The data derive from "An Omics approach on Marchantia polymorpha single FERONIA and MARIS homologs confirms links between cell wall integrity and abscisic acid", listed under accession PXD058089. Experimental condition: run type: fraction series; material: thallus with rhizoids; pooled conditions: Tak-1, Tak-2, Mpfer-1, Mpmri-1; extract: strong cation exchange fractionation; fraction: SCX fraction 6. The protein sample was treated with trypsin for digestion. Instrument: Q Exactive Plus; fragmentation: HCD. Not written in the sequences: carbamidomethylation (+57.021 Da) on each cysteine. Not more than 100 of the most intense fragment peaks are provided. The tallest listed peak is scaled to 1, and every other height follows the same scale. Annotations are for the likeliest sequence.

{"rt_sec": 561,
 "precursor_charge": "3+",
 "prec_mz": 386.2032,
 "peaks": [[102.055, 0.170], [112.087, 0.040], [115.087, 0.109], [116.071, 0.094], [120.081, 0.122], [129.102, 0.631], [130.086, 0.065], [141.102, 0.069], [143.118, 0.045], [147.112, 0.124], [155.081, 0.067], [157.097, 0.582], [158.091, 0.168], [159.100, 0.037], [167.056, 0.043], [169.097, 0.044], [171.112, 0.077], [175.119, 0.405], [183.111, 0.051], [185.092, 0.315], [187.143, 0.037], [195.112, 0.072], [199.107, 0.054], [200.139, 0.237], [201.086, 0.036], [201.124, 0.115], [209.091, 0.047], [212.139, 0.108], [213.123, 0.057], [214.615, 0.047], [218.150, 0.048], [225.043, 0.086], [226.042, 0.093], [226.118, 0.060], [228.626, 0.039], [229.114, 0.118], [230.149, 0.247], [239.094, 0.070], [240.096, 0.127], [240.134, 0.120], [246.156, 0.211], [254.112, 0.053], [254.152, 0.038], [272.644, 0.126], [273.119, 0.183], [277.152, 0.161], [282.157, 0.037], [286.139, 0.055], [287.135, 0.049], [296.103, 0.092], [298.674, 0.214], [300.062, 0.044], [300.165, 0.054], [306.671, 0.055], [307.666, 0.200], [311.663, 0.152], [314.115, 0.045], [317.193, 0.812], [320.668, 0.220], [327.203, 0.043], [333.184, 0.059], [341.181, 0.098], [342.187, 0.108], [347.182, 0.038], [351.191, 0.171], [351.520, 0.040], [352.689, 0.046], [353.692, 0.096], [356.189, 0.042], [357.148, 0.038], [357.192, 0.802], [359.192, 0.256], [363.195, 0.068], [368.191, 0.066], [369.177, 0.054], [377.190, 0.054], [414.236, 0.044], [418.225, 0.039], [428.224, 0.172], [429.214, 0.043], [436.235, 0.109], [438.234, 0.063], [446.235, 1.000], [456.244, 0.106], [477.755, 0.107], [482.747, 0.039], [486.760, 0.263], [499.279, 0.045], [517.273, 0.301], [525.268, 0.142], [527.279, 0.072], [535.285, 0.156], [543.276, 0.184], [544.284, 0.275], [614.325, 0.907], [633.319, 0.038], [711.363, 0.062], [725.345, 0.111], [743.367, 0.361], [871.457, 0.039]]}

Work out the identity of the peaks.
y4 446.235, y6 614.325, y3 317.193, y10 3+ 357.192, a2 157.097, y1 175.119, y7 743.367, b2 185.092, y5 517.273, y9 2+ 486.760, internal-TKE 359.192, internal-TK 230.149, b6 2+ 320.668, y2 246.156, y6 2+ 307.666, b5 543.276, y4-H2O 428.224, Imm-E 102.055, y1-NH3 158.091, y10 2+ 535.285, b6-H2O 2+ 311.663, b5-H2O 525.268, y8 2+ 436.235, internal-TK-H2O 212.139, y9-H2O 2+ 477.755, internal-PTKE 456.244, internal-TKE-H2O 341.181, internal-PA-CO 141.102, b7 711.363, b3 286.139, b4-NH3 2+ 199.107, y3-NH3 300.165, internal-PAEA 369.177, y4-H2O 2+ 214.615, b4 414.236, internal-PA 169.097, internal-PTK 327.203, b7 2+ 356.189, Imm-R-NH3 112.087, y8 871.457, b7-H2O 2+ 347.182, y3 2+ 159.100, internal-AE 201.086

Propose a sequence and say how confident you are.
#1 SPTKEPAEAAR | 99%